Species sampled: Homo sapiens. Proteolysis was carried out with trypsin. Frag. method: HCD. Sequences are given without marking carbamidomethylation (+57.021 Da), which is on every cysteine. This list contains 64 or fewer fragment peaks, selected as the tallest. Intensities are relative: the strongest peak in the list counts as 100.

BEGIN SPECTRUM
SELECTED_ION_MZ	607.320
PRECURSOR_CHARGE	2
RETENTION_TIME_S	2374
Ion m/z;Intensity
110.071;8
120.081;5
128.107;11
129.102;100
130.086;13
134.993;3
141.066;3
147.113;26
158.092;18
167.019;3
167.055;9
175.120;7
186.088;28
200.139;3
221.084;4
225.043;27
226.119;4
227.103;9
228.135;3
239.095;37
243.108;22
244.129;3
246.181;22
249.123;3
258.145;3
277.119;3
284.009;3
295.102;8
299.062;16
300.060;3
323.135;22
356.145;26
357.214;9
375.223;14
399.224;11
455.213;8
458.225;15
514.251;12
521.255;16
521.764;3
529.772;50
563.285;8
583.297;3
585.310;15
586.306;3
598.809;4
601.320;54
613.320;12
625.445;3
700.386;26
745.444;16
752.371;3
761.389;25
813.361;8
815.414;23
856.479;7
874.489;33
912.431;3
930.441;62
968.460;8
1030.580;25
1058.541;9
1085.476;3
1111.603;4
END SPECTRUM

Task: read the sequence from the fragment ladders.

For the precursor at m/z 607.320 in charge state 2+, the neutral mass is 1212.625 Da.

From the C-terminus, the y series, with water plus one proton (19.018) as its origin:
y1 147.113: +128.095 = K
y2 246.181: +99.068 = V
y3 375.223: +129.042 = E
y5 601.320: +226.097 = a mass that would fit E + P
y6 700.386: +99.066 = V
y7 815.414: +115.028 = D
y8 930.441: +115.027 = D
y9 1058.541: +128.100 = K
Final y -> MH+: 155.09 = L/I with the terminal +42.01

For the b series, read from the N-terminus and start from a proton (1.007):
b? 399.224: +398.217 = residues not identified by this step
b? 514.251: +115.027 = D
b? 613.320: +99.069 = V
b? 968.460: +355.140 = residues not identified by this step
Last b ion to whole peptide (MH+, less water): 227.16 = a mass that would fit K + V

Together the steps give [+42.0106]-LKDDV[gap 226.097]EVK, with each open stretch written as its mass. Read L as L or I.

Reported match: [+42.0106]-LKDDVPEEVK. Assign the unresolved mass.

PE weighs 226.095, for the gap of 226.097.
Its calculated mass is 1212.624 Da, and the precursor gives 1212.625.

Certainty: 99%
What each peak is: a1 128.11 | y1-H2O 129.10 | y1-NH3 130.09 | y1 147.11 | int PE 227.10 | int KD 244.13 | y2 246.18 | int PEE 356.15 | y3-H2O 357.21 | y3 375.22 | b3 399.22 | int VPEE 455.21 | int KDDV 458.23 | b4 514.25 | y9-NH3++ 521.26 | y9++ 529.77 | p-NH3++ 598.81 | y5 601.32 | b5 613.32 | y6 700.39 | y7 815.41 | y8-H2O 912.43 | y8 930.44 | b8 968.46 | y9 1058.54